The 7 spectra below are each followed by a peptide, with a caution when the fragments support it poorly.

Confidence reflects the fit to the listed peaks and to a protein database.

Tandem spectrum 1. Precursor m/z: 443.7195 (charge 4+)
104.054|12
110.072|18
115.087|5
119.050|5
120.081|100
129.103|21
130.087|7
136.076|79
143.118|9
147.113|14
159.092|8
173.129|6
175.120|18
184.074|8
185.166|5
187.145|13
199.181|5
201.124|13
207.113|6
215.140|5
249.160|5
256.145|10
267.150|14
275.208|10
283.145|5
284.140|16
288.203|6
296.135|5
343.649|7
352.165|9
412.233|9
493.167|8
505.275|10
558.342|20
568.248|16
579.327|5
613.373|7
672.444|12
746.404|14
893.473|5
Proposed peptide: SAHSNAYFFGMPWKK selected as M+1 - near certain, 99%
Share of listed intensity explained: 68%
Backbone bonds with an ion: 7 of 14
Protein match: CAAX prenyl protease (NCU03637, Q7RVV7)
Residues: 260-274
Residues the ladder does not order: S1-H3, S4-A6, Y7-F8, G10-M11, P12-W13
Fragment ions:
104.054|12 "imm(M)"
110.072|18 "imm(H)"
115.087|5 "n/a"
119.050|5 "n/a"
120.081|100 "imm(F)"
129.103|21 "y(1)-H2O"
130.087|7 "y(1)-NH3"
136.076|79 "imm(Y)"
143.118|9 "n/a"
147.113|14 "y(1)"
159.092|8 "imm(W)"
173.129|6 "n/a"
175.120|18 "n/a"
184.074|8 "n/a"
185.166|5 "n/a"
187.145|13 "n/a"
199.181|5 "n/a"
201.124|13 "n/a"
207.113|6 "n/a"
215.140|5 "n/a"
249.160|5 "n/a"
256.145|10 "int(PW-CO)"
267.150|14 "n/a"
275.208|10 "y(2)"
283.145|5 "n/a"
284.140|16 "int(PW)"
288.203|6 "n/a"
296.135|5 "b(3)"
343.649|7 "n/a"
352.165|9 "int(FFG)"
412.233|9 "int(PWK)"
493.167|8 "n/a"
505.275|10 "n/a"
558.342|20 "y(4)"
568.248|16 "b(6)"
579.327|5 "n/a"
613.373|7 "n/a"
672.444|12 "n/a"
746.404|14 "y(6)"
893.473|5 "y(7)"

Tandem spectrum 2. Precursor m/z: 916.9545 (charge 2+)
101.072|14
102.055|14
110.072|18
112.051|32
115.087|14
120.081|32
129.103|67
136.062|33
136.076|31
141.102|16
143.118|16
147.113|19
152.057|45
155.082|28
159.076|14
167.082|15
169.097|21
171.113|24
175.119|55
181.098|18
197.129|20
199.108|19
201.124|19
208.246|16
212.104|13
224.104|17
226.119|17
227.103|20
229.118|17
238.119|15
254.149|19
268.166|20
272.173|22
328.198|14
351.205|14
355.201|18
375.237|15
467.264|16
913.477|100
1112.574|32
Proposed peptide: SAIT[+79.9663]PGIAQPPQTDLSR selected as M+1 - likely, 65%; else S[+79.9663]AITPGIAQPPQTDLSR selected as M+1 - long shot, 5%
The peaks do not settle the modification site.
Fragment ions, taking the likeliest candidate:
101.072|14 "imm(Q)"
102.055|14 "n/a"
110.072|18 "n/a"
112.051|32 "n/a"
115.087|14 "n/a"
120.081|32 "n/a"
129.103|67 "n/a"
136.062|33 "n/a"
136.076|31 "n/a"
141.102|16 "n/a"
143.118|16 "n/a"
147.113|19 "n/a"
152.057|45 "n/a"
155.082|28 "n/a"
159.076|14 "b(2)"
167.082|15 "n/a"
169.097|21 "n/a"
171.113|24 "n/a"
175.119|55 "y(1)"
181.098|18 "n/a"
197.129|20 "n/a"
199.108|19 "n/a"
201.124|19 "n/a"
208.246|16 "n/a"
212.104|13 "n/a"
224.104|17 "n/a"
226.119|17 "n/a"
227.103|20 "n/a"
229.118|17 "n/a"
238.119|15 "n/a"
254.149|19 "b(3)-H2O"
268.166|20 "int(PGI)"
272.173|22 "n/a"
328.198|14 "n/a"
351.205|14 "n/a"
355.201|18 "b(4)-H3PO4"
375.237|15 "y(3)"
467.264|16 "int(PGIAQ)"
913.477|100 "y(8)"
1112.574|32 "y(10)"

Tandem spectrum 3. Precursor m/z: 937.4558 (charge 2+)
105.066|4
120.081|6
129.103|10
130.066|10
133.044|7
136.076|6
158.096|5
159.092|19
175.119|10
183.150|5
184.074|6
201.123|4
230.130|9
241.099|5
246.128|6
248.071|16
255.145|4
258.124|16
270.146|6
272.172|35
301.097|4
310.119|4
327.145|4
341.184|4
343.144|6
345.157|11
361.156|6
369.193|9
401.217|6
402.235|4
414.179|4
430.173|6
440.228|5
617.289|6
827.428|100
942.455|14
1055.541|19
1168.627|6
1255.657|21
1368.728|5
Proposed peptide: WASC[+57.0215]ISIIDPISEEPR selected as M+1 - near certain, 99%
Share of listed intensity explained: 74%
Backbone bonds with an ion: 12 of 15
Residues the ladder does not order: W1-A2, P10-I11, S12-E13
Fragment ions:
105.066|4 "n/a"
120.081|6 "n/a"
129.103|10 "n/a"
130.066|10 "n/a"
133.044|7 "imm(C(cam))"
136.076|6 "n/a"
158.096|5 "n/a"
159.092|19 "imm(W)"
175.119|10 "y(1)"
183.150|5 "n/a"
184.074|6 "n/a"
201.123|4 "int(IS)"
230.130|9 "a(2)"
241.099|5 "n/a"
246.128|6 "n/a"
248.071|16 "int(SC[+57.0215])"
255.145|4 "y(2)-NH3"
258.124|16 "b(2)"
270.146|6 "n/a"
272.172|35 "y(2)"
301.097|4 "n/a"
310.119|4 "n/a"
327.145|4 "b(3)-H2O"
341.184|4 "n/a"
343.144|6 "int(SC[+57.0215]I-H2O)"
345.157|11 "b(3)"
361.156|6 "int(SC[+57.0215]I)"
369.193|9 "n/a"
401.217|6 "y(3)"
402.235|4 "n/a"
414.179|4 "n/a"
430.173|6 "n/a"
440.228|5 "n/a"
617.289|6 "y(5)"
827.428|100 "y(7)"
942.455|14 "y(8)"
1055.541|19 "y(9)"
1168.627|6 "y(10)"
1255.657|21 "y(11)"
1368.728|5 "y(12)"

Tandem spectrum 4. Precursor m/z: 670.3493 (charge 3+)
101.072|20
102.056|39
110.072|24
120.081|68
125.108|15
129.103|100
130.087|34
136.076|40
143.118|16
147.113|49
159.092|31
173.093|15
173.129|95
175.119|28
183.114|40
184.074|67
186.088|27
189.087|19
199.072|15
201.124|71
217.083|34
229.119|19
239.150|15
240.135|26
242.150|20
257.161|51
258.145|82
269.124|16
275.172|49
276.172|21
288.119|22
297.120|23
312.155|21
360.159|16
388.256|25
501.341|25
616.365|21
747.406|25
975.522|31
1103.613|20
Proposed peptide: LSEANATAFKDLMDLIQK selected as M+1 - toss-up, 60%; else LSEAN[+0.9840]ATAFKDLMDLIQK - toss-up, 40%
The extra dalton could be deamidation or an isotope peak.
Protein match: RanBD1 domain-containing protein (NCU16888, V5IPH6)
Residues: 486-503
Fragment ions, taking the likeliest candidate:
101.072|20 "imm(Q)"
102.056|39 "imm(E)"
110.072|24 "n/a"
120.081|68 "imm(F)"
125.108|15 "n/a"
129.103|100 "y(1)-H2O"
130.087|34 "y(1)-NH3"
136.076|40 "n/a"
143.118|16 "n/a"
147.113|49 "y(1)"
159.092|31 "n/a"
173.093|15 "int(AT)"
173.129|95 "a(2)"
175.119|28 "n/a"
183.114|40 "b(2)-H2O"
184.074|67 "n/a"
186.088|27 "int(AN)"
189.087|19 "int(SE-CO)"
199.072|15 "int(SE-H2O)"
201.124|71 "b(2)"
217.083|34 "int(SE)"
229.119|19 "int(DL)"
239.150|15 "n/a"
240.135|26 "n/a"
242.150|20 "int(IQ)"
257.161|51 "y(2)-H2O"
258.145|82 "y(2)-NH3"
269.124|16 "n/a"
275.172|49 "y(2)"
276.172|21 "int(FK)"
288.119|22 "int(SEA)"
297.120|23 "n/a"
312.155|21 "b(3)-H2O"
360.159|16 "int(DLM)"
388.256|25 "y(3)"
501.341|25 "y(4)"
616.365|21 "y(5)"
747.406|25 "y(6)"
975.522|31 "y(8)"
1103.613|20 "y(9)"

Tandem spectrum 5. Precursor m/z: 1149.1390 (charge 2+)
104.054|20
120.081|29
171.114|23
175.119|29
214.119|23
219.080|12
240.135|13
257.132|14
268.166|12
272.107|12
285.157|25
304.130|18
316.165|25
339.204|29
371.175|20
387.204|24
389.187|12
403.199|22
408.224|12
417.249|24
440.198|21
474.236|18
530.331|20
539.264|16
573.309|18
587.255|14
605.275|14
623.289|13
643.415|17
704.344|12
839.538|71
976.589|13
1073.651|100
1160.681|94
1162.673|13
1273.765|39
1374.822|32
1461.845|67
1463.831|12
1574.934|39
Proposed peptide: VAMSFSVLSTISPHPVLILER selected as M+1 - near certain, 99%
Share of listed intensity explained: 67%
Backbone bonds with an ion: 15 of 20
Protein match: Pentafunctional AROM polypeptide (aro-1, Q8X071)
Residues: 794-814
Residues the ladder does not order: V1-A2, M3-S4, F5-S6, P15-V16, L19-E20
Fragment ions:
104.054|20 "imm(M)"
120.081|29 "imm(F)"
171.114|23 "b(2)"
175.119|29 "y(1)"
214.119|23 "n/a"
219.080|12 "int(MS)"
240.135|13 "n/a"
257.132|14 "n/a"
268.166|12 "n/a"
272.107|12 "n/a"
285.157|25 "n/a"
304.130|18 "n/a"
316.165|25 "n/a"
339.204|29 "n/a"
371.175|20 "b(4)-H2O"
387.204|24 "n/a"
389.187|12 "b(4)"
403.199|22 "n/a"
408.224|12 "n/a"
417.249|24 "y(3)"
440.198|21 "n/a"
474.236|18 "n/a"
530.331|20 "y(4)"
539.264|16 "n/a"
573.309|18 "n/a"
587.255|14 "n/a"
605.275|14 "b(6)-H2O"
623.289|13 "b(6)"
643.415|17 "y(5)"
704.344|12 "b(7)-H2O"
839.538|71 "y(7)"
976.589|13 "y(8)"
1073.651|100 "y(9)"
1160.681|94 "y(10)"
1162.673|13 "n/a"
1273.765|39 "y(11)"
1374.822|32 "y(12)"
1461.845|67 "y(13)"
1463.831|12 "n/a"
1574.934|39 "y(14)"

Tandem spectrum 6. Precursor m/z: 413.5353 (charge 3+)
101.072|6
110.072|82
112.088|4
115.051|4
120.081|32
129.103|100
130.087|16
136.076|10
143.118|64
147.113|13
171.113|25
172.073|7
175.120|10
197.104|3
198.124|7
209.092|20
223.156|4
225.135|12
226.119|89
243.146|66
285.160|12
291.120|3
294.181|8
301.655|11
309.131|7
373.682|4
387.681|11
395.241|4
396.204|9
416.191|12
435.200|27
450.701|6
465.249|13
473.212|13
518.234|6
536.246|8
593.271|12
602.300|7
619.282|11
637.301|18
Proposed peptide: RYDTTHGNFK - near certain, 99%
Share of listed intensity explained: 53%
Backbone bonds with an ion: 7 of 9
Protein match: Glyceraldehyde-3-phosphate dehydrogenase (gpd-1, P54118)
Residues: 47-56
Residues the ladder does not order: R1-D3
Fragment ions:
101.072|6 "n/a"
110.072|82 "imm(H)"
112.088|4 "imm(R-NH3)"
115.051|4 "n/a"
120.081|32 "imm(F)"
129.103|100 "y(1)-H2O"
130.087|16 "y(1)-NH3"
136.076|10 "imm(Y)"
143.118|64 "n/a"
147.113|13 "y(1)"
171.113|25 "n/a"
172.073|7 "n/a"
175.120|10 "n/a"
197.104|3 "n/a"
198.124|7 "n/a"
209.092|20 "n/a"
223.156|4 "n/a"
225.135|12 "n/a"
226.119|89 "n/a"
243.146|66 "n/a"
285.160|12 "n/a"
291.120|3 "n/a"
294.181|8 "y(2)"
301.655|11 "y(5)++"
309.131|7 "int(HGN)"
373.682|4 "n/a"
387.681|11 "b(6)++"
395.241|4 "n/a"
396.204|9 "n/a"
416.191|12 "b(7)++"
435.200|27 "b(3)"
450.701|6 "n/a"
465.249|13 "y(4)"
473.212|13 "b(8)++"
518.234|6 "b(4)-H2O"
536.246|8 "b(4)"
593.271|12 "n/a"
602.300|7 "y(5)"
619.282|11 "b(5)-H2O"
637.301|18 "b(5)"

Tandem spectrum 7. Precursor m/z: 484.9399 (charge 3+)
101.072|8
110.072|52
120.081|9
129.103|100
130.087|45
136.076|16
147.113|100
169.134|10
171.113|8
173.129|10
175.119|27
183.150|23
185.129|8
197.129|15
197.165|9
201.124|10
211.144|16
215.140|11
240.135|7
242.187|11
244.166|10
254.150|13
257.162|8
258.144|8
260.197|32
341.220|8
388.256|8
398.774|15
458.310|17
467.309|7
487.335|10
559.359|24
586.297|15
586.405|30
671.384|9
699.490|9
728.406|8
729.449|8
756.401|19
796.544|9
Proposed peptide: RAEAASLGHTLLGR selected as M+1 - very likely, 85%
Share of listed intensity explained: 23%
Backbone bonds with an ion: 5 of 13
Protein match: SPX domain-containing protein (NCU01540, Q7RWZ3)
Residues: 329-342
Residues the ladder does not order: R1-S6, L7-G8, L11-G13
Fragment ions:
101.072|8 "n/a"
110.072|52 "imm(H)"
120.081|9 "n/a"
129.103|100 "n/a"
130.087|45 "n/a"
136.076|16 "n/a"
147.113|100 "n/a"
169.134|10 "n/a"
171.113|8 "n/a"
173.129|10 "n/a"
175.119|27 "y(1)"
183.150|23 "n/a"
185.129|8 "n/a"
197.129|15 "n/a"
197.165|9 "n/a"
201.124|10 "n/a"
211.144|16 "n/a"
215.140|11 "n/a"
240.135|7 "int(SLG-H2O)"
242.187|11 "n/a"
244.166|10 "n/a"
254.150|13 "n/a"
257.162|8 "n/a"
258.144|8 "int(SLG)"
260.197|32 "n/a"
341.220|8 "n/a"
388.256|8 "n/a"
398.774|15 "n/a"
458.310|17 "y(4)"
467.309|7 "n/a"
487.335|10 "n/a"
559.359|24 "y(5)"
586.297|15 "b(6)"
586.405|30 "n/a"
671.384|9 "n/a"
699.490|9 "n/a"
728.406|8 "a(8)"
729.449|8 "n/a"
756.401|19 "b(8)"
796.544|9 "n/a"

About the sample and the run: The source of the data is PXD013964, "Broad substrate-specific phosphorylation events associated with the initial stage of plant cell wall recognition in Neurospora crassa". In terms of species, the sample is from Neurospora crassa. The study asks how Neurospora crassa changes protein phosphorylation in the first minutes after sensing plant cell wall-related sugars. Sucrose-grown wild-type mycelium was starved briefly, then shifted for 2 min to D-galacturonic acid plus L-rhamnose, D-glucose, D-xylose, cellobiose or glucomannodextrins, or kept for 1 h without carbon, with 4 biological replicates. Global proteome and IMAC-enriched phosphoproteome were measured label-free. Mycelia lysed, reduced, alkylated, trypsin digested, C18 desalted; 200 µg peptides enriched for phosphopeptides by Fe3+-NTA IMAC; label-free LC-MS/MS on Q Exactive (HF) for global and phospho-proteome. Peptides were generated by digestion with trypsin.